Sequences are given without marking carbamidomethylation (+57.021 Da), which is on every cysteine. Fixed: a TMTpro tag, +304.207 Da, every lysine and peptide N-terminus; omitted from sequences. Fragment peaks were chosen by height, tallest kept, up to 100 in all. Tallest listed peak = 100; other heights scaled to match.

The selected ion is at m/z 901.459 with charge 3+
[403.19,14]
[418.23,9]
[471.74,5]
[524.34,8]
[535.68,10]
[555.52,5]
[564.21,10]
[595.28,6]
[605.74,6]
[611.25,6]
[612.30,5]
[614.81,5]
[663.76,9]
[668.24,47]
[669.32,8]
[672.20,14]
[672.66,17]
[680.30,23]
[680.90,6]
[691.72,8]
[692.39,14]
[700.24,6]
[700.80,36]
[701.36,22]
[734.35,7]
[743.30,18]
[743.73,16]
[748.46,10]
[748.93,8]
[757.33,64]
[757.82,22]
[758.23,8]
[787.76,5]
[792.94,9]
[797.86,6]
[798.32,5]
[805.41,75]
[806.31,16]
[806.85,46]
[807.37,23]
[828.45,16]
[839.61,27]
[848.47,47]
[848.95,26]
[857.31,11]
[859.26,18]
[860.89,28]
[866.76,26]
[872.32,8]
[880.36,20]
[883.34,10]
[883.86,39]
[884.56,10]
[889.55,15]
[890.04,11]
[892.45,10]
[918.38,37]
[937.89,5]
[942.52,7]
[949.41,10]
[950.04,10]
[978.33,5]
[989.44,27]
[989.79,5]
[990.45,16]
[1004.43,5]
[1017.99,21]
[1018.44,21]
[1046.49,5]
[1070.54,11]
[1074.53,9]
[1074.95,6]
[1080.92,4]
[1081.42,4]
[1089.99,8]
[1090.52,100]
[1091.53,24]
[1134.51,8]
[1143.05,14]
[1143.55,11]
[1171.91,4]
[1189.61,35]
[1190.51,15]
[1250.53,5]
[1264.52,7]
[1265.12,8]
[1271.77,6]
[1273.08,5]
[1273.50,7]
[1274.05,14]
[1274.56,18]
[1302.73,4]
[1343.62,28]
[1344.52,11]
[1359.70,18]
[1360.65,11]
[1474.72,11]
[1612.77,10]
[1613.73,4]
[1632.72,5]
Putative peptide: LHGSENQGTDGLVTAIHGSYWR
Confidence in the match: 99%
Theoretical neutral mass: 2701.3533 Da; Bond coverage: 18 of 21; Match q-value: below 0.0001; Taxon: Streptomyces formicae; Neutral mass: 2701.355 Da; Order not shown by the fragments: G3-E5, Y20-W21
Marked peaks: 403.19 y6^2 | 418.23 b1 | 471.74 b6^2 | 524.34 y3 | 535.68 b7^2 | 564.21 b8^2 | 611.25 y4 | 614.81 b9^2 | 668.24 y5 | 669.32 y5 13C | 680.30 y12^2 | 700.80 b11^2 | 748.46 b12-H2O^2 | 757.33 b12^2 | 797.86 b13-H2O^2 | 805.41 y6 | 806.31 y6 13C | 806.85 b13^2 | 828.45 b5 | 848.47 b14-H2O^2 | 857.31 b14^2 | 883.86 b15-H2O^2 | 918.38 y7 | 937.89 y17^2 | 942.52 b6 | 949.41 b16^2 | 989.44 y8 | 1017.99 b17^2 | 1070.54 b7 | 1074.53 y20^2 | 1089.99 b19^2 | 1090.52 y9 | 1091.53 y9 13C | 1143.05 y21^2 | 1189.61 y10 | 1190.51 y10 13C | 1265.12 b21^2 | 1302.73 y11 | 1343.62 b10 | 1344.52 b10 13C | 1359.70 y12 | 1360.65 y12 13C | 1474.72 y13 | 1612.77 b13 | 1613.73 b13 13C | 1632.72 y15

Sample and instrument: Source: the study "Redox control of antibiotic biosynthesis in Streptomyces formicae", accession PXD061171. The analysed material came from Streptomyces formicae. Conditions of this sample: material: whole-cell biomass; medium: SFM agar; time: 5 days growth. Digestion protease: trypsin. These are CID spectra acquired on Orbitrap Eclipse. MS2 resolution: low (0.5 m/z tolerance).